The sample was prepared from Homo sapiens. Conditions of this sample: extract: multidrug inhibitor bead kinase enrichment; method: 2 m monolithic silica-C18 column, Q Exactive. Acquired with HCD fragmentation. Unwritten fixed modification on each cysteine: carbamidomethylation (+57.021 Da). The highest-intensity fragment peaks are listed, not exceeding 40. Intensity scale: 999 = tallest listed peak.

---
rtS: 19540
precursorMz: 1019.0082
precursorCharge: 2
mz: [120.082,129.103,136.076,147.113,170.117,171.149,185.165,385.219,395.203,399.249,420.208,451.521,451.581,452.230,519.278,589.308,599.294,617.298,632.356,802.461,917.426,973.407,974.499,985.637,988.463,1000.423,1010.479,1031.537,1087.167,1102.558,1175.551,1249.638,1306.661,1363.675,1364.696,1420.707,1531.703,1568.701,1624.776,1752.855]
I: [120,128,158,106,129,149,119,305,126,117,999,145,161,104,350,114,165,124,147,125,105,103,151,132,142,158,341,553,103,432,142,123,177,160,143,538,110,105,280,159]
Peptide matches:
* GAGLGGGFGGGFAGGDGLLVGSEK (confidence 99%)
Modified residues: none | Error: +2.7 ppm | Matched intensity: 70% | Backbone bonds with an ion: 13 of 23 | Precursor neutral mass: 2036.002 Da | Stretches of unproven order: G1-G6, G7-F8, G15-D16, G17-L18, G21-E23
Identified fragments: {"y4": 420.21, "y11": 1031.54, "y16": 1420.71, "y12": 1102.56, "y5": 519.28, "p-NH3^2": 1010.48, "y18": 1624.78, "y14": 1306.66, "b8-H2O": 599.29, "y15": 1363.68, "y10": 974.50, "y6": 632.36, "b13-H2O": 988.46, "y1-H2O": 129.10, "b6-H2O": 395.20, "y8": 802.46, "b8": 617.30, "y13": 1249.64, "immonium F": 120.08, "a8": 589.31, "y1": 147.11, "b12-H2O": 917.43, "b7-H2O": 452.23}